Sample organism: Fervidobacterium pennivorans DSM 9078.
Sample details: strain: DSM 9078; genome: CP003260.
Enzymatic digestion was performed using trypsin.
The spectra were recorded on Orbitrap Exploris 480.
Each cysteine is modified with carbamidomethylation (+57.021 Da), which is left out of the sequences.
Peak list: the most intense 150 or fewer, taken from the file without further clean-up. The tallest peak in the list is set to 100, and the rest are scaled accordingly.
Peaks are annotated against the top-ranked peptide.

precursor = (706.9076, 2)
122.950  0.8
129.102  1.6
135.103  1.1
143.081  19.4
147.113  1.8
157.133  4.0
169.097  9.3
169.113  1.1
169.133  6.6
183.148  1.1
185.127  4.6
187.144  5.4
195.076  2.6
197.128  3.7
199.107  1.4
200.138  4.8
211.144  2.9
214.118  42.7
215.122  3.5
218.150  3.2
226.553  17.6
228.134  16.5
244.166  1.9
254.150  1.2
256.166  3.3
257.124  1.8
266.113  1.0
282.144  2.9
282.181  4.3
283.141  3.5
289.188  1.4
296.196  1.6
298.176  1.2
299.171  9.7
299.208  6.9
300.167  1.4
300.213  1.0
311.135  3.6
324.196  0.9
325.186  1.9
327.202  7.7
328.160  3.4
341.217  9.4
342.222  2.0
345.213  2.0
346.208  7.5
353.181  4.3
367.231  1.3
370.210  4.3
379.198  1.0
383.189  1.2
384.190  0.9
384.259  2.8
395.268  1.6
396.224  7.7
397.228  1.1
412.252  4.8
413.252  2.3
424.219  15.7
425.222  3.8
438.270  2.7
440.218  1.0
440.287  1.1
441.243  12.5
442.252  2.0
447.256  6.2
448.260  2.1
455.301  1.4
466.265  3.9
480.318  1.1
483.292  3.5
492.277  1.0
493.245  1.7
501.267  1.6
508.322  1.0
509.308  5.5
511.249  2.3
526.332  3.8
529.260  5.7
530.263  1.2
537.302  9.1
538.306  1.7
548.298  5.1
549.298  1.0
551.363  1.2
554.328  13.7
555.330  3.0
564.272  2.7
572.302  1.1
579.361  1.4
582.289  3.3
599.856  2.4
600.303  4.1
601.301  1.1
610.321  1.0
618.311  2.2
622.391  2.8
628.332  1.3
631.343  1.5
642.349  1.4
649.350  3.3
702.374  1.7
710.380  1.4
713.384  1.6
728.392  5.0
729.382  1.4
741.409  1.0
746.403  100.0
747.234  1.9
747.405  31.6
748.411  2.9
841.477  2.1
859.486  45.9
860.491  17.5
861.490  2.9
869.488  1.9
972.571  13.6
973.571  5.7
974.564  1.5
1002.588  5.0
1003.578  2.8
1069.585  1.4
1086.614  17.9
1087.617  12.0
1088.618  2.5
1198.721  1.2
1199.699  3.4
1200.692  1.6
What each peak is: {"147.113": "y1", "218.150": "y2", "289.188": "y3", "346.208": "y4", "447.256": "y5", "548.298": "y6", "649.350": "y7", "746.403": "y8", "859.486": "y9", "972.571": "y10", "1086.614": "y11", "1199.699": "y12", "143.081": "b2", "214.118": "b3", "327.202": "b4", "441.243": "b5", "554.328": "b6", "129.102": "y1-H2O", "200.138": "y2-H2O", "631.343": "y7-H2O", "728.392": "y8-H2O", "729.382": "y8-NH3", "841.477": "y9-H2O", "1069.585": "y11-NH3", "424.219": "b5-NH3", "537.302": "b6-NH3", "299.208": "a4", "413.252": "a5", "526.332": "a6", "157.133": "int(AL-CO)", "183.148": "int(IP-CO)", "185.127": "int(AL)", "199.107": "int(PT)", "211.144": "int(IP)", "228.134": "int(LN)", "256.166": "int(AAL)", "299.171": "int(ALN)", "341.217": "int(LNI)", "370.210": "int(AALN)", "412.252": "int(ALNI)", "438.270": "int(NIIP)", "529.260": "int(PTTTGA)", "215.122": "b3 isotope", "300.213": "a4 isotope", "342.222": "int(LNI) isotope", "425.222": "b5-NH3 isotope", "448.260": "y5 isotope", "530.263": "int(PTTTGA) isotope", "538.306": "b6-NH3 isotope", "549.298": "y6 isotope", "555.330": "b6 isotope", "747.405": "y8 isotope", "748.411": "y8 2nd isotope", "860.491": "y9 isotope", "861.490": "y9 2nd isotope", "973.571": "y10 isotope", "1087.617": "y11 isotope", "1088.618": "y11 2nd isotope", "1200.692": "y12 isotope"}
Matches:
  AAALNIIPTTTGAAK (99%)
PTMs: none; Formula: C62H109N17O20; Theoretical neutral mass: 1411.8035 Da; Precursor mass error: -2.0 ppm; Cleavages seen: 13 of 14; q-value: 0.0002; Protein: Glyceraldehyde-3-phosphate dehydrogenase (Ferpe_0274, H9UA72); Residues: 198-212; Protein's organism: Fervidobacterium pennivorans